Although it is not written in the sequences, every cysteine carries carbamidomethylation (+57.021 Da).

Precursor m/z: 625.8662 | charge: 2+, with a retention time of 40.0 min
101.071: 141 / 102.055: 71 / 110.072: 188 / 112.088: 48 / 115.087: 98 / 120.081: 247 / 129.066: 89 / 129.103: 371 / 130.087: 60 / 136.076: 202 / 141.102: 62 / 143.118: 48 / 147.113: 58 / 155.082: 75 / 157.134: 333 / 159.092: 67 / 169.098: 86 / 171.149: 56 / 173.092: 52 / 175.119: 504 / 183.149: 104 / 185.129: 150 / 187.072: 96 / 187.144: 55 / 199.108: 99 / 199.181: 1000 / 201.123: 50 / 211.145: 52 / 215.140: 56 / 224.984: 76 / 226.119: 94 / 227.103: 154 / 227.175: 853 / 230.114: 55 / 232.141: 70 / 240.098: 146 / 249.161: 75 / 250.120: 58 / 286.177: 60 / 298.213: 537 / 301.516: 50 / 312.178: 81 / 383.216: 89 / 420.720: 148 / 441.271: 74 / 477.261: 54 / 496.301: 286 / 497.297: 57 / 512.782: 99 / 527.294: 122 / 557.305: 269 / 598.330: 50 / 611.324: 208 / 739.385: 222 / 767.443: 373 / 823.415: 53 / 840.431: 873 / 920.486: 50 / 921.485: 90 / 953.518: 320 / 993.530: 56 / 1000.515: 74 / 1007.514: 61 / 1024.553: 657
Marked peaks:
mz,ion
175.119,y1 +R
312.178,y2 +H
383.216,y3 +A
496.301,y4 +L
611.324,y5 +D
739.385,y6 +Q
840.431,y7 +T
420.720,y7²⁺
953.518,y8 +I
477.261,y8²⁺
1024.553,y9 +A
512.782,y9²⁺
227.175,b2 +LI
298.213,b3 +A
199.181,a2
157.134,int(IA-CO)
185.129,int(IA)
187.144,int(IT-CO)
215.140,int(IT)
230.114,int(TQ)
286.177,int(AIT)
101.071,immonium Q
110.072,immonium H
112.088,immonium R-NH3
Interpretation: LIAITQDLAHR (99%)
Elemental formula: C55H95N17O16 | Mass error: +2.9 ppm | Share of listed intensity explained: 63% | Bond coverage: 9 of 10 | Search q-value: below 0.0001 | Observed mass: 1249.718 Da

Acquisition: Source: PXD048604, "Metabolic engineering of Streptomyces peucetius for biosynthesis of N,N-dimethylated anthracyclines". The sample comes from Streptomyces peucetius subsp. caesius. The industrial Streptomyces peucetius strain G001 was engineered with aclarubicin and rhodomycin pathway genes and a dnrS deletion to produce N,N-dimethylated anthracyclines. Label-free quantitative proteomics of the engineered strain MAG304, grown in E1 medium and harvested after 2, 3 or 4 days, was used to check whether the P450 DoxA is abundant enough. The sample was digested using trypsin. The fragmentation method was HCD, and the measurements were made on Q Exactive HF.